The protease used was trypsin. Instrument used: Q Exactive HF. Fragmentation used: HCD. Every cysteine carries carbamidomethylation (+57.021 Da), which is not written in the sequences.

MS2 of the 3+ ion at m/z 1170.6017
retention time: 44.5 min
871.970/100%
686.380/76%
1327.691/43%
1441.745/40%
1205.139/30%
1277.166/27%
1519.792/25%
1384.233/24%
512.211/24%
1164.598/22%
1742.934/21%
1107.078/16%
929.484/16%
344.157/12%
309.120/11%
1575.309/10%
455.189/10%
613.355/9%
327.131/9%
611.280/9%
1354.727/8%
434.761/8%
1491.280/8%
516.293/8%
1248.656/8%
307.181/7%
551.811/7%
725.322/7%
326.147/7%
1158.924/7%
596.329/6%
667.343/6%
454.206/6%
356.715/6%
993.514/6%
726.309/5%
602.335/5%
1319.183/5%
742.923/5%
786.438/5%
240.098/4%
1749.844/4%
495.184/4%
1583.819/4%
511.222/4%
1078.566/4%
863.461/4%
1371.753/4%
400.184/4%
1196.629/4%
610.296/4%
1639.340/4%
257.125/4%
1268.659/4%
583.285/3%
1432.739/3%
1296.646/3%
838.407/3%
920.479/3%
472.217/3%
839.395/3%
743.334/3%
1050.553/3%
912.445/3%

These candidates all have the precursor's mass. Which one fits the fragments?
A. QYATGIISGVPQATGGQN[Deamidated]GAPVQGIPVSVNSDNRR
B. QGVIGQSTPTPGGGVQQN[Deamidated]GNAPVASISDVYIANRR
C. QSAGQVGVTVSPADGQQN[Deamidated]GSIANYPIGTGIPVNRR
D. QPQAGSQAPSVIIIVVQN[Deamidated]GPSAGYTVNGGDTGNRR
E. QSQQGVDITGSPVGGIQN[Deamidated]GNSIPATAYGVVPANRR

E, QSQQGVDITGSPVGGIQN[Deamidated]GNSIPATAYGVVPANRR.

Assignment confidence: very strong, 98%
Peak labels:
mz,ion
257.125,internal-QQ
307.181,y5 2+
326.147,b3-H2O
327.131,b3-NH3
344.157,b3
356.715,y6 2+
400.184,internal-QGVD
434.761,y8 2+
454.206,b4-H2O
455.189,b4-NH3
472.217,b4
512.211,b5-NH3
551.811,y10 2+
596.329,y5-NH3
602.335,y11 2+
610.296,b6-H2O
611.280,b6-NH3
613.355,y5
686.380,y13 2+
725.322,b7-H2O
726.309,b7-NH3
742.923,y14 2+
743.334,b7
786.438,y15 2+
838.407,b8-H2O
839.395,b8-NH3
863.461,y17-NH3 2+
871.970,y17 2+
920.479,y18-H2O 2+
929.484,y18 2+
993.514,y19 2+
1078.566,y21 2+
1107.078,y22 2+
1164.598,parent-H2O 3+
1196.629,y24-NH3 2+
1205.139,y24 2+
1248.656,y25 2+
1268.659,y26-NH3 2+
1277.166,y26 2+
1319.183,y27-NH3 2+
1327.691,y27 2+
1354.727,y13-NH3
1371.753,y13
1384.233,y28 2+
1432.739,y29-H2O 2+
1441.745,y29 2+
1491.280,y30 2+
1519.792,y31 2+
1575.309,y32-NH3 2+
1583.819,y32 2+
1639.340,y33-NH3 2+
1742.934,y17
1749.844,b18-H2O